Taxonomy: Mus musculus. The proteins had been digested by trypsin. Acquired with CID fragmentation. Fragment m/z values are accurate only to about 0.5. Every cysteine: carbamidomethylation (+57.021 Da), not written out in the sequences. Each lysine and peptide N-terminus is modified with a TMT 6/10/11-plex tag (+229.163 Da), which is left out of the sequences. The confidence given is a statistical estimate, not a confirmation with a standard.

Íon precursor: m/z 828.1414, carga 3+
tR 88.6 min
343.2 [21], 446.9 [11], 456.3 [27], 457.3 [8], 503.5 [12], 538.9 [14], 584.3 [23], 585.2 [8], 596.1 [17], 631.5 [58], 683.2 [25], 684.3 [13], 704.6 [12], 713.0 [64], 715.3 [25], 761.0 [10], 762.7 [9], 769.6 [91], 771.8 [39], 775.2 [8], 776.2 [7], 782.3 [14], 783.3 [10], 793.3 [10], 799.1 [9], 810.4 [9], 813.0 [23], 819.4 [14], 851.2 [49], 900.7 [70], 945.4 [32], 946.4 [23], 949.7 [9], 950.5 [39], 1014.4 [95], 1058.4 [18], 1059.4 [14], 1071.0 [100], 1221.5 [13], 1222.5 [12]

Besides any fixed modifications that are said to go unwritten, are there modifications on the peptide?
No modification to report.

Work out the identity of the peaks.
| m/z | ion |
|---|---|
| 343.2 | y3 |
| 446.9 | b6 2+ |
| 456.3 | y4 |
| 457.3 | y4 isotope |
| 503.5 | b7 2+ |
| 538.9 | b8 2+ |
| 584.3 | y5 |
| 585.2 | y5 isotope |
| 596.1 | b9 2+ |
| 631.5 | b10 2+ |
| 683.2 | y6 |
| 684.3 | y6 isotope |
| 713.0 | b11 2+ |
| 769.6 | b12 2+ |
| 782.3 | y7 |
| 851.2 | b13 2+ |
| 900.7 | b14 2+ |
| 945.4 | y8 |
| 946.4 | y8 isotope |
| 950.5 | b15 2+ |
| 1014.4 | b16 2+ |
| 1058.4 | y9 |
| 1059.4 | y9 isotope |
| 1071.0 | b17 2+ |
| 1221.5 | y10 |
| 1222.5 | y10 isotope |

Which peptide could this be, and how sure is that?
NQHGLLLANAYIYVVQLPAR, 0.99

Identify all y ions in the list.
y3, y4, y5, y6, y7, y8, y9 and y10.

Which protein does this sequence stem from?
Neural cell adhesion molecule L1 (L1cam, P11627), residues 407 to 426; it is shared, with other genes numbering 1.

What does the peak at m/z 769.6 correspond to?
The m/z 769.6 peak is b12 2+, meaning the first 12 residues (NQHGLLLANAYI), charge 2+.

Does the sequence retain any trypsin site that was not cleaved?
No missed sites.